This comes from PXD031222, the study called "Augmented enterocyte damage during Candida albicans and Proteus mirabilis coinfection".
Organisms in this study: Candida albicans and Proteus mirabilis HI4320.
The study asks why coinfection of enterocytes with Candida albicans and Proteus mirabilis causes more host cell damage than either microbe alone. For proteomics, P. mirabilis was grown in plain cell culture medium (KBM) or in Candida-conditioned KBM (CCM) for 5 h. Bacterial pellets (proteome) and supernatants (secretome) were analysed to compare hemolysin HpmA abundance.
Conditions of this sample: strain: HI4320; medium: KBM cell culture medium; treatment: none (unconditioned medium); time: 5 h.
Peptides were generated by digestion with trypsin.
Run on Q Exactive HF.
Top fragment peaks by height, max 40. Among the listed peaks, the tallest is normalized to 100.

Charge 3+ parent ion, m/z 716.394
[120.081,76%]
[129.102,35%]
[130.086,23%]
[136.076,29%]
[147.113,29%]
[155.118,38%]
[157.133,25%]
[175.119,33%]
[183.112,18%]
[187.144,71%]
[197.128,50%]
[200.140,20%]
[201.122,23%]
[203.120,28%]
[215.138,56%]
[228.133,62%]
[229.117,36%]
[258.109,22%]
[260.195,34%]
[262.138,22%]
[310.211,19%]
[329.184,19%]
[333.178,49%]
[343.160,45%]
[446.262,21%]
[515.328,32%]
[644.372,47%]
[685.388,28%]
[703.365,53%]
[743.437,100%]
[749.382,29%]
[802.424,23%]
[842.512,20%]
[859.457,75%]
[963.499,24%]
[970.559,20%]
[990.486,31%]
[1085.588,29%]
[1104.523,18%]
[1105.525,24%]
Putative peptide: VMGHAKPELVDQVVEVIQR (prob. 0.90)
Mods: none; Chemical formula: C94H159N27O28S; Intensity explained: 30%; Bond coverage: 8 of 18; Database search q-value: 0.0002; Organism: Proteus mirabilis; Observed mass: 2146.160 Da; Order not fixed by the main ion series: V1-L9, V16-Q18
Assignments:
175.119  y1+
203.120  a2+
343.160  VDQ internal
515.328  y4+
644.372  y5+
703.365  b7-H2O+
743.437  y6+
842.512  y7+
963.499  b9+
970.559  y8+
1085.588  y9+